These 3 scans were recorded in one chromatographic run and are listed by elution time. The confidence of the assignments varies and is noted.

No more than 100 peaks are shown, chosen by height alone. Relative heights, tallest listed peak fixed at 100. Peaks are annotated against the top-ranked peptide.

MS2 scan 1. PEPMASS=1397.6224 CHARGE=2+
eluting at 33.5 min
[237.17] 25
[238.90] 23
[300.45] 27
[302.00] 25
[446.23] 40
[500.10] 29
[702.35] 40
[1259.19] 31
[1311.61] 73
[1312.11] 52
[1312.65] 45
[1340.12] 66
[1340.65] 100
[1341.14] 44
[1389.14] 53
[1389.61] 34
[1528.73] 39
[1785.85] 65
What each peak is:
- y4, 446.23
- y7, 702.35
- y16, 1528.73
- y19, 1785.85
- y29^2, 1311.61
- y30^2, 1340.12
- y14-H2O, 1340.65
- parent-NH3^2, 1389.14
- y29^2 iso1, 1312.11
Peptide matches:
#1 DGPP[+15.9949]GPP[+15.9949]GSSGAP[+15.9949]GSP[+15.9949]GVSGP[+15.9949]KGDAGQP[+15.9949]GEK: doubtful, 30%
Precursor neutral mass: 2793.230 Da

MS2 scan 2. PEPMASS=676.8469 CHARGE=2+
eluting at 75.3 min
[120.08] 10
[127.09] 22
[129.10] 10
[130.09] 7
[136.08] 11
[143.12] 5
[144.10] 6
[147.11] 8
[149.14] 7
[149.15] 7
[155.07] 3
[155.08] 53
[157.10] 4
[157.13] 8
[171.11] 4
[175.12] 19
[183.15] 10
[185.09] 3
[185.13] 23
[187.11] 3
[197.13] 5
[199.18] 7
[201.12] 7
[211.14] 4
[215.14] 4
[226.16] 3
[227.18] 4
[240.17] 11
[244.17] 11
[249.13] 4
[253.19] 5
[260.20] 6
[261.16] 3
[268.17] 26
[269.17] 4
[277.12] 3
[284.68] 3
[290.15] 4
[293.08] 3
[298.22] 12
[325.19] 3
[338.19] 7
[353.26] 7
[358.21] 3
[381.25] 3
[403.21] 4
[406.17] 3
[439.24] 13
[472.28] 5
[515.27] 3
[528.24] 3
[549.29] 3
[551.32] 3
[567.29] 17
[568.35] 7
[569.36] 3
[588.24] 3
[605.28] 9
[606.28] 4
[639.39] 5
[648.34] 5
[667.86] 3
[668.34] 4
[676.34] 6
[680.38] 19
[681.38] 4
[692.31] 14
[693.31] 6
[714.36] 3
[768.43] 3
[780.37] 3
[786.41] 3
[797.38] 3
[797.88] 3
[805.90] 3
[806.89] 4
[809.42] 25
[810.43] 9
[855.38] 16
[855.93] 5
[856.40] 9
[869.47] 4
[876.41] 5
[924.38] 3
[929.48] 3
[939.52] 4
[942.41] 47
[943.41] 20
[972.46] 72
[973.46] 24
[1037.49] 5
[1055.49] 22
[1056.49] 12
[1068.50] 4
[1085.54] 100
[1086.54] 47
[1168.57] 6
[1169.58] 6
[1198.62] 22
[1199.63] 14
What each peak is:
- y1, 175.12
- y2, 338.19
- y3, 439.24
- y4, 567.29
- y5, 680.38
- y6, 809.42
- y7, 972.46
- y8, 1085.54
- y9, 1198.62
- y10^2, 648.34
- b2, 155.08
- b3, 268.17
- b4, 381.25
- b7, 786.41
- y4-H2O, 549.29
- y8-NH3, 1068.50
- a2, 127.09
- a3, 240.17
- a4, 353.26
- parent-NH3^2, 668.34
- internal PI-CO, 183.15
- internal IL-CO, 199.18
- internal PI, 211.14
- internal IL, 227.18
- internal LM[+31.9898]-CO, 249.13
- internal LM[+31.9898], 277.12
- internal M[+31.9898]E, 293.08
- internal LM[+31.9898]E, 406.17
- Y immonium, 136.08
- b3 iso1, 269.17
- y5 iso1, 681.38
- y6 iso1, 810.43
- y7 iso1, 973.46
- y8 iso1, 1086.54
- y9 iso1, 1199.63
Peptide matches:
#1 GPILM[+31.9898]ELQTYR: fairly confident, 90%
Molecular formula: C59H97N15O19S; Error: -1.0 ppm; Precursor neutral mass: 1351.679 Da

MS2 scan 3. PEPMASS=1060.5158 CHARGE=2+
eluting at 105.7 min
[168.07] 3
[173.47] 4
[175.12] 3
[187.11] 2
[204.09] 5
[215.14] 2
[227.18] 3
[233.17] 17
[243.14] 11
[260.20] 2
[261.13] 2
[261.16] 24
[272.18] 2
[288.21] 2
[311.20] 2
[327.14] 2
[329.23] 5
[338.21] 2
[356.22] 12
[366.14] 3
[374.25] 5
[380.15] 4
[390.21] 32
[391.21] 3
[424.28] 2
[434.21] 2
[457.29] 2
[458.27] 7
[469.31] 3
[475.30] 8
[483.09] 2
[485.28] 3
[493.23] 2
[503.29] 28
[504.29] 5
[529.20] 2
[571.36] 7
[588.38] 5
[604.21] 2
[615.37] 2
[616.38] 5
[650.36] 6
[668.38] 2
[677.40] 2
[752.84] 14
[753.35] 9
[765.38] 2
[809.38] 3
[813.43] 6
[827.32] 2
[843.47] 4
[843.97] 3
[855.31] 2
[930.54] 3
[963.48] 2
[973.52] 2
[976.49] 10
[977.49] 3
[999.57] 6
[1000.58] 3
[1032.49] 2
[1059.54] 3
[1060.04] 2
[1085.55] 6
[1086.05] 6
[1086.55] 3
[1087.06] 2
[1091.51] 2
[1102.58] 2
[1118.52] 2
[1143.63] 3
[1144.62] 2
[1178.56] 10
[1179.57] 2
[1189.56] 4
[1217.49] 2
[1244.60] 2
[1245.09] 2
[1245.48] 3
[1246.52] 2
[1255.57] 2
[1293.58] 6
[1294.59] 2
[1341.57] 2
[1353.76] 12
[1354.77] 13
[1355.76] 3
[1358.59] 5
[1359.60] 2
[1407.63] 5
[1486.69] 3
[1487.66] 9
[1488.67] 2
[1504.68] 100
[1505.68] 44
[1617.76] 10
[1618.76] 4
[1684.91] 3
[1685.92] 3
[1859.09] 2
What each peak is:
- y2, 260.20
- y5, 650.36
- y6, 813.43
- y7, 976.49
- y8, 1091.51
- y9, 1178.56
- y10, 1293.58
- y11, 1407.63
- y12, 1504.68
- y12^2, 752.84
- y13, 1617.76
- y13^2, 809.38
- b2, 261.16
- b3, 390.21
- b4, 503.29
- b5, 616.38
- y12-NH3, 1487.66
- b4-H2O, 485.28
- a2, 233.17
- a4, 475.30
- a5, 588.38
- internal LE-CO, 215.14
- internal LL, 227.18
- internal LE, 243.14
- internal YY, 327.14
- internal LEL-H2O, 338.21
- internal LEL, 356.22
- internal LELL, 469.31
- internal SDYY, 529.20
- internal YYNM[+31.9898], 604.21
- b3 iso1, 391.21
- b4 iso1, 504.29
- y12^2 iso1, 753.35
- y7 iso1, 977.49
- y9 iso1, 1179.57
- y10 iso1, 1294.59
- y12-NH3 iso1, 1488.67
- y12 iso1, 1505.68
- y13 iso1, 1618.76
Peptide matches:
#1 FLELLPNDSDYYNM[+31.9898]LLK: fairly confident, 90%
Molecular formula: C97H146N20O31S; Error: -0.6 ppm; From protein: AP complex subunit beta (AP2B1, A0A8D1RIH7); Precursor neutral mass: 2119.017 Da

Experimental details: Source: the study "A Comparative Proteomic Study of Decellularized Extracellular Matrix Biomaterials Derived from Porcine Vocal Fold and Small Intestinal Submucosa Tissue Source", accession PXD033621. The sample analysed here came from Sus scrofa. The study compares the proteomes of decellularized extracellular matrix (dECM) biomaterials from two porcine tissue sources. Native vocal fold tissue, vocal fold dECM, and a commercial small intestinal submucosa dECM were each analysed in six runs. Recorded for this sample: material: small intestinal submucosa; treatment: decellularized (commercial). The proteins were cleaved with trypsin. Instrument of acquisition: Orbitrap Fusion.